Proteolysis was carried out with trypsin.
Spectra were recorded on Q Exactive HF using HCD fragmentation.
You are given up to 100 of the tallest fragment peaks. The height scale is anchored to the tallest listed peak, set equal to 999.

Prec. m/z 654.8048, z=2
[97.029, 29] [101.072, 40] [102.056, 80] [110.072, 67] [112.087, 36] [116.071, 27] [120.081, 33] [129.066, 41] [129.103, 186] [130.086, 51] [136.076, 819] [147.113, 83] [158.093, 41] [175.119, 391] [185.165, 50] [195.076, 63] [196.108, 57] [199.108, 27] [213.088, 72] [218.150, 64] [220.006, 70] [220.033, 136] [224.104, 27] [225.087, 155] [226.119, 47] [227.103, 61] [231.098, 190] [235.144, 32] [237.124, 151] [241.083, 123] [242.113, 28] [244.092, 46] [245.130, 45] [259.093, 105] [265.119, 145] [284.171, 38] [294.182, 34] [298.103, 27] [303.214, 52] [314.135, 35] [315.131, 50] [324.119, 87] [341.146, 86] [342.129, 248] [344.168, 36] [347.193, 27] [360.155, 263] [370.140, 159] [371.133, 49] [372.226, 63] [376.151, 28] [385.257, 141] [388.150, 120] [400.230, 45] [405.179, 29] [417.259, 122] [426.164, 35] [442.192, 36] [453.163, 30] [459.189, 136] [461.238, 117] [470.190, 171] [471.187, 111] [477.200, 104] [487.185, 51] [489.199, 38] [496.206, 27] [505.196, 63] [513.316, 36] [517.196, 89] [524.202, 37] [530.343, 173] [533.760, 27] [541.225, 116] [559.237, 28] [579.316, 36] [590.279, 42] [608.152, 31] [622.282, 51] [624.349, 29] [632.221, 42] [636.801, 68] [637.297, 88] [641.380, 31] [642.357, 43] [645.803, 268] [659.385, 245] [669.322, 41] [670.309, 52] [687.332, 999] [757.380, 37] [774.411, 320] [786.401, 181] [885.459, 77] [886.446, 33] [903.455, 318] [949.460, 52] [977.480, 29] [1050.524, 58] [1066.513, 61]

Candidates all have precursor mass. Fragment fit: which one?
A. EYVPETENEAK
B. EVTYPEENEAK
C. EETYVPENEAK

Option: C; peptide: EETYVPENEAK.

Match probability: 0.99
Peak assignments: 687.332 is y6 | 136.076 is Y immonium | 645.803 is p-H2O++ | 342.129 is b3-H2O | 231.098 is a2 | 129.103 is y1-H2O | 786.401 is y7 | 470.190 is int PENE | 241.083 is b2-H2O | 461.238 is y4 | 541.225 is int PENEA | 259.093 is b2 | 341.146 is int PEN | 147.113 is y1 | 102.056 is a1 | 218.150 is y2 | 505.196 is b4-H2O | 1050.524 is y9 | 949.460 is y8 | 670.309 is y6-NH3 | 130.086 is y1-NH3 | 315.131 is int NEA | 590.279 is y5 | 669.322 is y6-H2O | 344.168 is y6++ | 347.193 is y3